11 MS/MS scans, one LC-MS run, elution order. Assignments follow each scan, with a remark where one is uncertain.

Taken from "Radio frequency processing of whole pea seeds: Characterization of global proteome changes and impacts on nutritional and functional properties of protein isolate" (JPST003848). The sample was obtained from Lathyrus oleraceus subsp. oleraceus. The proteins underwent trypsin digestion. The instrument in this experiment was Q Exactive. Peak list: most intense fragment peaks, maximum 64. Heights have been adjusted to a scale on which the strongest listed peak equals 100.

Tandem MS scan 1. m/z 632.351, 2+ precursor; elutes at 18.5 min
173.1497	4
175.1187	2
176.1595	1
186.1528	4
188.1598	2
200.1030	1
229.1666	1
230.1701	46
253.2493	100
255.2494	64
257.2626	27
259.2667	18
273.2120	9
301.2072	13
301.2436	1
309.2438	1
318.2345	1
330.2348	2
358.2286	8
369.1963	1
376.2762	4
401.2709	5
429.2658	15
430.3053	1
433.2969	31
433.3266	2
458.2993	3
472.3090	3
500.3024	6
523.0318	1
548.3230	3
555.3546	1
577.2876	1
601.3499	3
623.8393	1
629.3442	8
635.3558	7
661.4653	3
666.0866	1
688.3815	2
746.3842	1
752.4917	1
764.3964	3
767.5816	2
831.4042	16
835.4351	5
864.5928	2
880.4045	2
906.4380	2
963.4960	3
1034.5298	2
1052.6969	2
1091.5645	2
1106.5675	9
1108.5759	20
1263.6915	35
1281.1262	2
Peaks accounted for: 230.1701 cleaved tag | 273.2120 a1 | 301.2072 b1 | 376.2762 y1 | 401.2709 a2 | 429.2658 b2 | 433.2969 y2 | 472.3090 a3 | 500.3024 b3 | 548.3230 y3 | 601.3499 a4 | 623.8393 precursor-NH3++ | 629.3442 b4 | 635.3558 y4 | 746.3842 y5-H2O | 764.3964 y5 | 831.4042 b6 | 835.4351 y6 | 963.4960 y7 | 1263.6915 precursor
Leading candidate: [TMT6plex]-AQAESDGK[TMT6plex]
Assignment confidence: 99%
Modified residues: a TMT 6/10/11-plex tag on the N-terminus and a TMT 6/10/11-plex tag on K8 | Neutral mass: 1262.687 Da

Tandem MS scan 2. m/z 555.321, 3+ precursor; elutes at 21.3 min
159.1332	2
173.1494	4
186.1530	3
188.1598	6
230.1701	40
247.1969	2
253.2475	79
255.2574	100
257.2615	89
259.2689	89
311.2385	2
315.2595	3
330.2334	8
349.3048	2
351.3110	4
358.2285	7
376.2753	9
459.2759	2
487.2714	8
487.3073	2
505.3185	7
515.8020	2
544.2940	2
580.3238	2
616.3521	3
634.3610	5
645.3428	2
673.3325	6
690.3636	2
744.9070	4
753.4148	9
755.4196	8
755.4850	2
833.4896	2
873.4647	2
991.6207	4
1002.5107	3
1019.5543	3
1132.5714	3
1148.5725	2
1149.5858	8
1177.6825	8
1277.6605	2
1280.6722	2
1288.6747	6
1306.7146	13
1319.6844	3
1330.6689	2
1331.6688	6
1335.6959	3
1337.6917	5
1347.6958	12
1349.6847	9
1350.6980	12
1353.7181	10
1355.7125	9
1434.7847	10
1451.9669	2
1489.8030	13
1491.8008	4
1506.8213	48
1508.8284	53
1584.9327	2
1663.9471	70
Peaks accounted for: 230.1701 cleaved tag | 330.2334 a1 | 358.2285 b1 | 376.2753 y1 | 459.2759 a2 | 487.2714 b2 | 487.3073 y2-H2O | 505.3185 y2 | 515.8020 b5++ | 544.2940 b3 | 580.3238 b6++ | 616.3521 y3-H2O | 634.3610 y3 | 645.3428 a4 | 673.3325 b4 | 991.6207 y4 | 1177.6825 y6 | 1288.6747 b7 | 1306.7146 y7 | 1663.9471 precursor
Leading candidate: [TMT6plex]-QEGEK[TMT6plex]EEK[TMT6plex]
Assignment confidence: 90%
Modified residues: a TMT 6/10/11-plex tag on the N-terminus, a TMT 6/10/11-plex tag on K5 and a TMT 6/10/11-plex tag on K8 | Neutral mass: 1662.941 Da

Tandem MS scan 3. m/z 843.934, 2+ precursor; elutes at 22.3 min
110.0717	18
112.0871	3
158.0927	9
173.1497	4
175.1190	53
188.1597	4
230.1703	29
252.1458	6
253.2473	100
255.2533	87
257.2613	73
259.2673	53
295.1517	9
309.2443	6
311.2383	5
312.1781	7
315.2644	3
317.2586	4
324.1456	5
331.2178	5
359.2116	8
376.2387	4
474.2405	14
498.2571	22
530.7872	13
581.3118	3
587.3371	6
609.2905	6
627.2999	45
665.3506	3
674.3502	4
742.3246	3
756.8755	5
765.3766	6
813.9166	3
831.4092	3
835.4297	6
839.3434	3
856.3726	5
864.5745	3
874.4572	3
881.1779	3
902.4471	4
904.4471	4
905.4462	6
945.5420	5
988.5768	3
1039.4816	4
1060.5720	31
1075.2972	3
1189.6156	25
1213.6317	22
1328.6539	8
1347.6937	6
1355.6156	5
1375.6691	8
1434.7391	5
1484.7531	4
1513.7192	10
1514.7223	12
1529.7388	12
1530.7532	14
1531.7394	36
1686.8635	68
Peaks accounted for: 110.0717 immonium H | 112.0871 immonium R-NH3 | 158.0927 y1-NH3 | 175.1190 y1 | 230.1703 cleaved tag | 295.1517 y2-NH3 | 312.1781 y2 | 331.2178 a1 | 359.2116 b1 | 474.2405 b2 | 498.2571 y3 | 530.7872 b5++ | 587.3371 internal-DK[TMT6plex]N | 609.2905 y4-H2O | 627.2999 y4 | 742.3246 y5 | 756.8755 b8++ | 835.4297 precursor-NH3++ | 839.3434 y6-NH3 | 856.3726 y6 | 945.5420 b4 | 1060.5720 b5 | 1189.6156 b6 | 1213.6317 y7 | 1328.6539 y8 | 1686.8635 precursor
Leading candidate: [TMT6plex]-EDK[TMT6plex]NDEWHR
Assignment confidence: 99%
Modified residues: a TMT 6/10/11-plex tag on the N-terminus and a TMT 6/10/11-plex tag on K3 | Neutral mass: 1685.853 Da

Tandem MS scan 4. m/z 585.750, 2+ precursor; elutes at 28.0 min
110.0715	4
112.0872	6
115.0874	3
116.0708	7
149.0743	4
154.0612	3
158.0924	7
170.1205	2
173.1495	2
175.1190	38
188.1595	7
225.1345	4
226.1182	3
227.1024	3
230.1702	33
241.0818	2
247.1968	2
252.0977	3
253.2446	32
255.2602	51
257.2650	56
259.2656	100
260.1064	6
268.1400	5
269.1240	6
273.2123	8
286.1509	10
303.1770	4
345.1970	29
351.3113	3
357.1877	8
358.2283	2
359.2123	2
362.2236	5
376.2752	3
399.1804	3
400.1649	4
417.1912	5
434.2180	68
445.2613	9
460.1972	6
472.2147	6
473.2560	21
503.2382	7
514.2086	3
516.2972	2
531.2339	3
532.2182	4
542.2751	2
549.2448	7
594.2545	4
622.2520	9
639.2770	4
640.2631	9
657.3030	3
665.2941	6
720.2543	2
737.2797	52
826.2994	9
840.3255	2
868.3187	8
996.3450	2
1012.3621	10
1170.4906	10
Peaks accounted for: 112.0872 immonium R-NH3 | 158.0924 y1-NH3 | 175.1190 y1 | 230.1702 cleaved tag | 286.1509 y2-NH3 | 303.1770 y2 | 345.1970 b1 | 417.1912 y3-NH3 | 434.2180 y3 | 445.2613 a2 | 473.2560 b2 | 531.2339 y4-H2O | 532.2182 y4-NH3 | 549.2448 y4 | 594.2545 a3 | 622.2520 b3 | 720.2543 b4-NH3 | 737.2797 b4 | 826.2994 y6 | 840.3255 a5 | 868.3187 b5 | 1170.4906 precursor
Leading candidate: [+229.1629]-DQC[+45.9877]DMQR
Assignment confidence: 90%
Neutral mass: 1169.485 Da

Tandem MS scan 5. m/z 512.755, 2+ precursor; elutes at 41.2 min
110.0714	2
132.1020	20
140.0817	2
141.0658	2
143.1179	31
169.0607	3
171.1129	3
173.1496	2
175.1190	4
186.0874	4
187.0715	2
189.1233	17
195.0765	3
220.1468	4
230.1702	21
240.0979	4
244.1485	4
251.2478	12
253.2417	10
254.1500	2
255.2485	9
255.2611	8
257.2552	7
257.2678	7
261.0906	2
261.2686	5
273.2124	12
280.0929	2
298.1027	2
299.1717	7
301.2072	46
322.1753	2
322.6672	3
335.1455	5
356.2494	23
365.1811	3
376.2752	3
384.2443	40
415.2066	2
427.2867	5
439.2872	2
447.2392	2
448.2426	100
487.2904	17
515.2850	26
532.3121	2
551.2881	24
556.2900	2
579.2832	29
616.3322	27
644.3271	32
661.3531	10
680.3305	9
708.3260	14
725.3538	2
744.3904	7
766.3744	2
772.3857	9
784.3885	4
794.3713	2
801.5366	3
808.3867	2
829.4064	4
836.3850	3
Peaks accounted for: 132.1020 y1 | 171.1129 y2-H2O | 189.1233 y2 | 230.1702 cleaved tag | 273.2124 a1 | 299.1717 y3-H2O | 301.2072 b1 | 384.2443 b2-CH4SO | 448.2426 b2 | 515.2850 b3-CH4SO | 551.2881 a3 | 579.2832 b3 | 644.3271 b4-CH4SO | 680.3305 a4 | 708.3260 b4 | 772.3857 b5-CH4SO | 808.3867 a5 | 829.4064 b6-CH4SO | 836.3850 b5
Leading candidate: [TMT6plex]-AM[Oxidation]MEQGI
Assignment confidence: 98%
Modified residues: a TMT 6/10/11-plex tag on the N-terminus and oxidation on M2 | Neutral mass: 1023.495 Da

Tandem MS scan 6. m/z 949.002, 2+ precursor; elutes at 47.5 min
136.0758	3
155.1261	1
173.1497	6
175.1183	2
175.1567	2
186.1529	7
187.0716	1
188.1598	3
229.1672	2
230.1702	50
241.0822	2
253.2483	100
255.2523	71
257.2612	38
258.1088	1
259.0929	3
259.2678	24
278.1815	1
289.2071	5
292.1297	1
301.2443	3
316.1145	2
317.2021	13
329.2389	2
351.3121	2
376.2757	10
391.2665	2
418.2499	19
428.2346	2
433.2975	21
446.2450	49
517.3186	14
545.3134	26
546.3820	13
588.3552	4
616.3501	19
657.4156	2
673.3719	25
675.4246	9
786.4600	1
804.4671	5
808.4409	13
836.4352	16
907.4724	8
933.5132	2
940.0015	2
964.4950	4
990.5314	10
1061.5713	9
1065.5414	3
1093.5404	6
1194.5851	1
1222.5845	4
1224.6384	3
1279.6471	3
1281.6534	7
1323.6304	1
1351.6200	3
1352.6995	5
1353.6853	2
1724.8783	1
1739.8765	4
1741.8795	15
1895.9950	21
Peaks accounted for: 136.0758 immonium Y | 187.0716 internal-GE | 230.1702 cleaved tag | 241.0822 internal-EE-H2O | 258.1088 internal-AGE | 259.0929 internal-EE | 289.2071 a1 | 292.1297 internal-AGY | 316.1145 internal-GEE | 317.2021 b1 | 376.2757 y1 | 418.2499 a2 | 428.2346 b2-H2O | 433.2975 y2 | 446.2450 b2 | 517.3186 a3 | 545.3134 b3 | 546.3820 y3 | 588.3552 a4 | 616.3501 b4 | 657.4156 y4-H2O | 673.3719 b5 | 675.4246 y4 | 786.4600 y5-H2O | 804.4671 y5 | 808.4409 a6 | 836.4352 b6 | 907.4724 b7 | 933.5132 y6 | 940.0015 precursor-H2O++ | 964.4950 b8 | 990.5314 y7 | 1061.5713 y8 | 1065.5414 a9 | 1093.5404 b9 | 1194.5851 a10 | 1222.5845 b10 | 1224.6384 y9 | 1281.6534 y10 | 1323.6304 a11 | 1351.6200 b11 | 1352.6995 y11
Leading candidate: [TMT6plex]-SEVAGYAGEEELGK[TMT6plex]
Assignment confidence: 99%
Modified residues: a TMT 6/10/11-plex tag on the N-terminus and a TMT 6/10/11-plex tag on K14 | Neutral mass: 1895.989 Da

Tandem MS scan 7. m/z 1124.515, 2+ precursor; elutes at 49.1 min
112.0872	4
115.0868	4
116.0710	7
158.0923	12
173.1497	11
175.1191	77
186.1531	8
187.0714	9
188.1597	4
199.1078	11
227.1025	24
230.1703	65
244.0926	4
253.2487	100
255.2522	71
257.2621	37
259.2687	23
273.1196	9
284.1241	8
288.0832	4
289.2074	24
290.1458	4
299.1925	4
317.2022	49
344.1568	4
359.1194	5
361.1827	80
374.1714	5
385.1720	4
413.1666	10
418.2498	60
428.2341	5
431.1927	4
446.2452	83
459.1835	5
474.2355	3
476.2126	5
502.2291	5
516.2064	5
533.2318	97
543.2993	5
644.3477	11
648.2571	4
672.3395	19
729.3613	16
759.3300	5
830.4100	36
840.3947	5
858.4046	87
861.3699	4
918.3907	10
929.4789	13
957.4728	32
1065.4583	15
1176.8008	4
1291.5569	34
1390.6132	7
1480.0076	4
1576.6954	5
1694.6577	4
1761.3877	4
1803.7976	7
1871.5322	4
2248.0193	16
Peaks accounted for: 112.0872 immonium R-NH3 | 158.0923 y1-NH3 | 175.1191 y1 | 187.0714 internal-EG | 199.1078 internal-EP-CO | 227.1025 internal-EP | 230.1703 cleaved tag | 244.0926 internal-ADG | 273.1196 y2-NH3 | 284.1241 internal-PEG | 288.0832 internal-DGD | 289.2074 a1 | 290.1458 y2 | 317.2022 b1 | 344.1568 y3-NH3 | 359.1194 internal-ADGD | 361.1827 y3 | 374.1714 internal-PEF | 413.1666 internal-EPEG | 418.2498 a2 | 428.2341 b2-H2O | 431.1927 internal-PEFG | 446.2452 b2 | 459.1835 y4-NH3 | 476.2126 y4 | 502.2291 internal-PEFGA | 516.2064 y5-NH3 | 533.2318 y5 | 543.2993 b3 | 644.3477 a4 | 648.2571 y6 | 672.3395 b4 | 729.3613 b5 | 830.4100 a6 | 840.3947 b6-H2O | 858.4046 b6 | 861.3699 y9 | 918.3907 y10 | 929.4789 a7 | 957.4728 b7 | 1065.4583 y11 | 1291.5569 y13 | 1390.6132 y14 | 1576.6954 y16 | 2248.0193 precursor
Leading candidate: [TMT6plex]-SEPEGEVPEFGAAADGDADR
Assignment confidence: 99%
Modified residues: a TMT 6/10/11-plex tag on the N-terminus | Neutral mass: 2247.015 Da

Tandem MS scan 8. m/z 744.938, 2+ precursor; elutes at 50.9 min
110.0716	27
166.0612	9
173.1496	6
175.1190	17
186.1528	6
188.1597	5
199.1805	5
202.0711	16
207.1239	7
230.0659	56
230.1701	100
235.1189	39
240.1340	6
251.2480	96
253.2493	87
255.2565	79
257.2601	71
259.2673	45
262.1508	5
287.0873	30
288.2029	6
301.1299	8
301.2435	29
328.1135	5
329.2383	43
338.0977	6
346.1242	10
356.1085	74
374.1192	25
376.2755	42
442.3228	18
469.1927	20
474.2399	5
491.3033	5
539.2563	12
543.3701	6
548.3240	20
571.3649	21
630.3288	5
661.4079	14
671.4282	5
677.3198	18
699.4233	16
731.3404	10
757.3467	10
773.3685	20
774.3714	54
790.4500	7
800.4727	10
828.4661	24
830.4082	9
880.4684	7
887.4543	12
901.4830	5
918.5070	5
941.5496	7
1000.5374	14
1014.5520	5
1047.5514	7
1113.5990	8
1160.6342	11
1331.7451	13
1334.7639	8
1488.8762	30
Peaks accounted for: 230.1701 cleaved tag | 301.2435 a1 | 329.2383 b1 | 376.2755 y1 | 442.3228 b2 | 491.3033 y2 | 543.3701 a3 | 548.3240 y3 | 571.3649 b3 | 661.4079 y4 | 671.4282 a4 | 699.4233 b4 | 790.4500 y5 | 800.4727 a5 | 828.4661 b5 | 901.4830 y6-NH3 | 918.5070 y6 | 941.5496 b6 | 1047.5514 y7 | 1113.5990 b8 | 1160.6342 y8 | 1488.8762 precursor
Leading candidate: [TMT6plex]-VLEQELGDK[TMT6plex]
Assignment confidence: 99%
Modified residues: a TMT 6/10/11-plex tag on the N-terminus and a TMT 6/10/11-plex tag on K9 | Neutral mass: 1487.861 Da

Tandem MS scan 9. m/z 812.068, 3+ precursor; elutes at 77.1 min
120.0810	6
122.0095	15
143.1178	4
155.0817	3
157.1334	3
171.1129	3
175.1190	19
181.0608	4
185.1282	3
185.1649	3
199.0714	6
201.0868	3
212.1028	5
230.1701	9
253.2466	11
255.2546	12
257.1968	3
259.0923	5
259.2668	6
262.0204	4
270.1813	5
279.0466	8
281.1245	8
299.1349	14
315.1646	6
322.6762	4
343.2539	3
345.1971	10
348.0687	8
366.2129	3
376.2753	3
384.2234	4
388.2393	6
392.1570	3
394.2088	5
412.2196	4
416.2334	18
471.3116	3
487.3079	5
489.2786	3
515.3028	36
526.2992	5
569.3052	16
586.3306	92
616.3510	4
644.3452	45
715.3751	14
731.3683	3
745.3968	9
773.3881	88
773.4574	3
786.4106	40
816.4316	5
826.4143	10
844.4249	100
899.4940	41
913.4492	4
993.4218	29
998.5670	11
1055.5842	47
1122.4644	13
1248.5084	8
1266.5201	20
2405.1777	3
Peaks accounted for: 143.1178 internal-AV-CO | 155.0817 internal-PG | 157.1334 internal-IA-CO | 171.1129 internal-AV | 175.1190 y1 | 185.1282 internal-IA | 201.0868 internal-EA | 212.1028 internal-PGG | 230.1701 cleaved tag | 259.0923 internal-EE | 270.1813 internal-IGV | 279.0466 internal-C[+45.9877]E | 299.1349 internal-PGGS | 315.1646 internal-SGIG | 345.1971 b1 | 388.2393 a2 | 412.2196 internal-PGGSI | 416.2334 b2 | 487.3079 a3 | 489.2786 y5 | 515.3028 b3 | 569.3052 y6-NH3 | 586.3306 y6 | 616.3510 a4 | 644.3452 b4 | 715.3751 y7 | 745.3968 a5 | 773.3881 b5 | 786.4106 y8 | 816.4316 a6 | 826.4143 b6-H2O | 844.4249 b6 | 899.4940 y9 | 993.4218 b7 | 998.5670 y10 | 1055.5842 y11 | 1122.4644 b8 | 1248.5084 b10-H2O | 1266.5201 b10
Leading candidate: [+229.1629]-DAVEEAC[+45.9877]ESGIGVIAEPGGSIR
Assignment confidence: 90%
Neutral mass: 2433.182 Da

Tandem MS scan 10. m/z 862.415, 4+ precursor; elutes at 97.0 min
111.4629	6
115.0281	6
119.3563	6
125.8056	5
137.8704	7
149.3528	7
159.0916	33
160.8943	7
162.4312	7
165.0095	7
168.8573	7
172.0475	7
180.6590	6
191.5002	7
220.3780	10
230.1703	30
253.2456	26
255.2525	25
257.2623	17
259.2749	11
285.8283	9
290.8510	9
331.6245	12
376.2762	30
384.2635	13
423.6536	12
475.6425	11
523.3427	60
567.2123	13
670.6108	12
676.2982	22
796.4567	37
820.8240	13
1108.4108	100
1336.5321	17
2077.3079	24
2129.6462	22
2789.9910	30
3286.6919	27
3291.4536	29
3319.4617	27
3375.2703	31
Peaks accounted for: 159.0916 immonium W | 230.1703 cleaved tag | 376.2762 y1 | 523.3427 y2 | 676.2982 b4 | 796.4567 y4 | 1108.4108 b8 | 1336.5321 b10
Leading candidate: [TMT6plex]-ESDDSDDDVEVILGGIASM[Oxidation]NDDISWFK[TMT6plex]
Assignment confidence: 60%
Neutral mass: 3445.631 Da

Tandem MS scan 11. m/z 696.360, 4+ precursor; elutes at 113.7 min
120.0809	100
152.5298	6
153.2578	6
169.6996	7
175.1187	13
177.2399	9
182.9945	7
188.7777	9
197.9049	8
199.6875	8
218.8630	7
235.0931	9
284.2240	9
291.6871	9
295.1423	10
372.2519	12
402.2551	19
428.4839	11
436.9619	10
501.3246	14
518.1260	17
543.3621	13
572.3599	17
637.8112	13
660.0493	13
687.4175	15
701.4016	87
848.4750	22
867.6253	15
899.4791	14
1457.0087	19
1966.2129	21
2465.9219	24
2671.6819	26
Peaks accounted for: 120.0809 immonium F | 175.1187 y1 | 295.1423 internal-FF | 402.2551 b2 | 501.3246 b3 | 543.3621 y5 | 572.3599 b4 | 687.4175 y7 | 701.4016 b5 | 848.4750 b6
Leading candidate: [+229.1629]-ATVAEFFSTC[+45.9877]IFVFAGEGSALALR
Assignment confidence: 90%
Neutral mass: 2781.411 Da